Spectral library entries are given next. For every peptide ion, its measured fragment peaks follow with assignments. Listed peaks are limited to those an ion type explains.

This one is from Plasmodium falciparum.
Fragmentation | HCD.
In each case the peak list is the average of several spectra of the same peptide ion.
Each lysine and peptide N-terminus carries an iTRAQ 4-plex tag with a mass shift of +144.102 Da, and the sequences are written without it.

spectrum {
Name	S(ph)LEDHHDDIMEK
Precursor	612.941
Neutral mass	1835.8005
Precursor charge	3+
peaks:
110.072/96.92 (imm H)
145.110/27.93 (cleaved tag)
253.095/17.53 (internal-DH)
275.128/7.26 (internal-HH)
291.217/100.00 (y1+)
312.110/5.96 (b1+)
327.218/7.79 (b2-H3PO4+)
368.123/11.11 (internal-HDD)
402.250/17.15 (y2-H2O+)
420.261/28.39 (y2+)
456.261/5.94 (b3-H3PO4+)
516.256/13.84 (y7++)
538.237/11.46 (b8-H3PO4++)
551.304/27.44 (y3+)
571.291/28.08 (b4-H3PO4+)
664.389/14.53 (y4+)
669.268/7.73 (b4+)
708.351/13.89 (b5-H3PO4+)
779.417/13.22 (y5+)
894.445/19.19 (y6+)
}
Confidence: firm

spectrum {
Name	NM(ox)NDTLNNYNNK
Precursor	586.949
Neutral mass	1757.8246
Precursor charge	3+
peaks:
136.076/76.46 (imm Y)
145.109/41.11 (cleaved tag)
228.136/13.37 (internal-LN)
229.095/32.32 (internal-NN)
230.079/21.56 (internal-ND)
259.154/24.63 (b1+)
291.216/100.00 (y1+)
388.233/17.96 (y2-NH3+)
405.260/65.97 (y2+)
502.277/26.76 (y3-NH3+)
519.304/68.41 (y3+)
571.262/17.48 (b4-CH4SO+)
635.261/37.40 (b4+)
682.369/22.78 (y4+)
718.295/32.64 (b5-H2O+)
736.309/39.45 (b5+)
849.396/14.88 (b6+)
}
Confidence: firm